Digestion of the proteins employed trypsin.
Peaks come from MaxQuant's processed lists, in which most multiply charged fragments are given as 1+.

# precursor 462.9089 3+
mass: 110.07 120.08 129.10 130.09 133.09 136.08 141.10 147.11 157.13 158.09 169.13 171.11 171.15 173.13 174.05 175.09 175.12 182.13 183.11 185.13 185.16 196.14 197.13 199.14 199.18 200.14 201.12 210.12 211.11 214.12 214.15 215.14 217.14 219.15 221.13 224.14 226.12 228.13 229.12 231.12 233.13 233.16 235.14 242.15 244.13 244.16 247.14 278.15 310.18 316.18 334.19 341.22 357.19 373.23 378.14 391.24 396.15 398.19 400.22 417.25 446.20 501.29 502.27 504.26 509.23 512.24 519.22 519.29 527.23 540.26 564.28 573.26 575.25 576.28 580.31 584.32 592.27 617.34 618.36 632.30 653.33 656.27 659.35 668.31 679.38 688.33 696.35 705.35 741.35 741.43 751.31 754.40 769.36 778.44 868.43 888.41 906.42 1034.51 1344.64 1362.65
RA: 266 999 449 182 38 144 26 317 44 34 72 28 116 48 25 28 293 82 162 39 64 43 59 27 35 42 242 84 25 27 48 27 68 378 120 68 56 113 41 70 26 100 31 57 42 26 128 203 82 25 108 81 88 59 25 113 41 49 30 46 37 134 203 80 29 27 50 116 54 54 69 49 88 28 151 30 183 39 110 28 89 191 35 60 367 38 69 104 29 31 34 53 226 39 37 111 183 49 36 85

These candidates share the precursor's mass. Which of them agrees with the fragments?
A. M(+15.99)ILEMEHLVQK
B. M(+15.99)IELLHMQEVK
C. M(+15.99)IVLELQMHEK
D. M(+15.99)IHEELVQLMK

M(+15.99)IHEELVQLMK, candidate D. The number of matched b and y ions is 2 for A, 1 for B, 1 for C and 9 for D.

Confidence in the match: 99%
Peaks accounted for: immonium H 110.07 | y1-H2O 129.10 | y1-NH3 130.09 | y1 147.11 | b2-CH4SO 197.13 | a2 233.13 | y2 278.15 | b3-CH4SO 334.19 | internal-LVQ 341.22 | y3-H2O 373.23 | internal-HEE-H2O 378.14 | y3 391.24 | internal-HEE 396.15 | b3 398.19 | y4-H2O 501.29 | y4-NH3 502.27 | internal-IHEE 509.23 | y4 519.29 | b4 527.23 | b5-CH4SO 592.27 | y5 618.36 | b5 656.27 | b6-CH4SO 705.35 | b6 769.36